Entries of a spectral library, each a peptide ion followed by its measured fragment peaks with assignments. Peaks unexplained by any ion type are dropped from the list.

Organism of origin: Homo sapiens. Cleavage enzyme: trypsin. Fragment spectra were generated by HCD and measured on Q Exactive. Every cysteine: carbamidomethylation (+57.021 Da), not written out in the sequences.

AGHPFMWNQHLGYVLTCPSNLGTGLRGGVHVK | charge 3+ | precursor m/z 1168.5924
110.072 75 imm(H)
235.119 7 internal HP
238.130 7 a3
246.181 8 y2
248.114 20 b3-H2O
266.125 100 b3
383.240 10 y3
510.246 14 b5
641.286 16 b6
688.818 9 b12++
746.422 16 y15++
770.350 23 b13++
819.884 21 b14++
820.386 27 b14++ 13C
826.438 8 y16++
826.939 9 y16++ 13C
827.364 8 b7
876.426 11 b15++
876.930 15 b15++ 13C
917.943 10 b16-H2O++
918.446 13 b16-NH3++
922.557 6 y9
941.408 12 b8
1069.463 9 b9
1080.219 10 y29+++
1093.083 9 y21++
1093.583 19 y21++ 13C
1149.625 9 y22++
1150.125 13 y22++ 13C
1162.921 15 prec-NH3+++
1193.712 8 y12
1206.526 8 b10
1218.152 8 y23++
1218.653 16 y23++ 13C
1319.611 7 b11
1320.610 8 b11 13C
1339.205 6 y25++
1339.704 19 y25++ 13C
1432.246 7 y26++
1491.839 39 y15
1611.317 10 y29-NH3++
1619.828 16 y29++
1651.873 11 y16
1752.909 12 y17
1866.005 8 y18
Confidence in the match: 99%

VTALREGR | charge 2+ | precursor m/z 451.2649
112.087 17 imm(R-NH3)
145.097 7 internal TA-CO
158.092 5 y1-NH3
173.092 9 internal TA
173.128 51 a2
175.119 30 y1
183.113 22 b2-H2O
201.123 33 b2
232.140 81 y2
254.150 25 b3-H2O
272.160 6 b3
307.174 5 y5-NH3++
315.687 9 y5++
342.693 5 y6-NH3++
343.171 4 y3-H2O
351.206 18 y6++
361.183 22 y3
393.216 12 y7-NH3++
401.730 40 y7++
442.258 54 prec-H2O++
500.257 22 y4-NH3
541.345 17 b5
613.341 38 y5-NH3
642.394 25 a6
670.387 40 b6
684.378 100 y6-NH3
699.414 6 a7
701.403 17 y6
727.408 15 b7
785.425 88 y7-NH3
802.453 12 y7
Confidence in the match: 99%

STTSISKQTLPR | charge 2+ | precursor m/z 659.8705
161.092 11 a2
171.076 10 b2-H2O
173.128 3 internal SI-CO
175.119 6 y1
189.087 17 b2
201.123 2 internal SI
215.139 3 internal TL
216.134 5 internal SK
255.145 6 y2-NH3
272.124 17 b3-H2O
272.172 18 y2
290.132 2 b3
359.156 26 b4-H2O
377.167 8 b4
385.256 5 y3
415.248 5 y7++
471.790 6 y8++
472.240 6 b5-H2O
486.303 13 y4
515.306 15 y9++
556.824 7 y10-H2O++
565.829 28 y10++
596.349 2 y5-H2O
597.334 2 y5-NH3
614.361 28 y5
616.353 8 y11++
650.865 11 prec-H2O++
742.456 21 y6
811.477 3 y7-H2O
812.466 3 y7-NH3
829.487 100 y7
833.434 3 b8
942.572 27 y8
1011.599 2 y9-H2O
1029.604 31 y9
1047.568 2 b10
1130.651 24 y10
Confidence in the match: 99%

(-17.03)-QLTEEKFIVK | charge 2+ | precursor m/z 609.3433
101.071 13 imm(Q)
102.055 16 imm(E)
120.081 25 imm(F)
129.102 100 y1-H2O
130.086 48 y1-NH3
147.113 86 y1
187.144 17 internal LT-CO
197.128 19 a2
203.103 6 internal TE-CO
213.087 10 internal TE-H2O
215.139 11 internal LT
225.123 10 b2
228.171 8 y2-H2O
231.098 17 internal TE
240.134 13 internal EK-H2O
246.181 39 y2
258.145 13 internal EK
259.092 9 internal EE
308.160 9 b3-H2O
326.171 21 b3
359.265 8 y3
360.140 11 internal TEE
389.252 7 internal KFI
437.203 15 b4-H2O
437.755 14 y7-H2O++
455.214 11 b4
488.323 14 y4-H2O
497.284 27 y8++
506.334 18 y4
584.257 12 b5
600.340 11 prec-H2O++
634.428 22 y5
712.351 8 b6
763.470 32 y6
831.422 9 a7
841.403 20 b7-H2O
859.419 60 b7
892.511 20 y7
944.507 8 a8
972.501 33 b8
993.561 10 y8
1071.572 7 b9
Confidence in the match: 99%